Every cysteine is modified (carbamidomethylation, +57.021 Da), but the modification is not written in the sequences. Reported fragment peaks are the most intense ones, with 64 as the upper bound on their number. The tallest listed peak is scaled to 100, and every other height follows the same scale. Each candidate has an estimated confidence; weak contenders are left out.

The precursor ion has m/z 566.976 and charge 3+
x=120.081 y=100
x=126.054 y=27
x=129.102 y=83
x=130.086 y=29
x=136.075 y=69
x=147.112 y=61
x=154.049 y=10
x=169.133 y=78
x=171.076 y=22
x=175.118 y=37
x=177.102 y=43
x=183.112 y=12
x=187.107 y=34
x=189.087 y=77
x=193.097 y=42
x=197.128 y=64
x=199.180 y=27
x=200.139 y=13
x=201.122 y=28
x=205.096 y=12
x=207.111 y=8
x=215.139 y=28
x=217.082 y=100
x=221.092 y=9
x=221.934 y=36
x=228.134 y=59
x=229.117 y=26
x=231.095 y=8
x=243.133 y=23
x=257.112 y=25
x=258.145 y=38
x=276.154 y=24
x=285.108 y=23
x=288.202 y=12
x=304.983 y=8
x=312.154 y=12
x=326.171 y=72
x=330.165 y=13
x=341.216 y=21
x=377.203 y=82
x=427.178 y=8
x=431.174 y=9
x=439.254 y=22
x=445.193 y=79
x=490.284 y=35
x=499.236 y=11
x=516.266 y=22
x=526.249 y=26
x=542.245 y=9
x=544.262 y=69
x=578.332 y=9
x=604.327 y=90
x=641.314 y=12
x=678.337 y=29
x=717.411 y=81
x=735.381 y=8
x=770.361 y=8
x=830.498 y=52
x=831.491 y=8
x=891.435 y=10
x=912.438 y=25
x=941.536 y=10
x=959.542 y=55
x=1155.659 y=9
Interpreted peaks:
m/z 147.112: y1 +K
m/z 276.154: y2 +E
m/z 377.203: y3 +T
m/z 490.284: y4 +I
m/z 604.327: y5 +N
m/z 717.411: y6 +L
m/z 830.498: y7 +I
m/z 959.542: y8 +E
m/z 1155.659: y10 +PV
m/z 578.332: y10^2
m/z 217.082: b2 +SE
m/z 330.165: b3 +L
m/z 445.193: b4 +D
m/z 544.262: b5 +V
m/z 641.314: b6 +P
m/z 129.102: y1-H2O
m/z 130.086: y1-NH3
m/z 258.145: y2-H2O
m/z 941.536: y8-H2O
m/z 312.154: b3-H2O
m/z 427.178: b4-H2O
m/z 526.249: b5-H2O
m/z 189.087: a2
m/z 516.266: a5
m/z 169.133: internal-VP-CO
m/z 197.128: internal-VP
m/z 200.139: internal-LN-CO
m/z 201.122: internal-LD-CO
m/z 215.139: internal-IT
m/z 228.134: internal-LN
m/z 229.117: internal-LD
m/z 231.095: internal-TE
m/z 243.133: internal-EL
m/z 326.171: internal-PVE
m/z 341.216: internal-ILN
m/z 439.254: internal-PVEI
Candidate peptides:
- SELDVPVEILNITEK, 99%
Calculated monoisotopic mass: 1697.9087 Da; Measured neutral mass: 1697.906 Da; Order taken from the database: S1-E2

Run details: The sample was obtained from Mus musculus. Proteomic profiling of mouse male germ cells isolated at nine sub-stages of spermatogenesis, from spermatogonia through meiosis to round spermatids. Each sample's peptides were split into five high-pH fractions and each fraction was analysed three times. The sample: material: male germ cells; time: round spermatids; fraction: fraction 1. Enzyme used for proteolysis: trypsin. Recorded with HCD fragmentation (instrument: Q Exactive HF).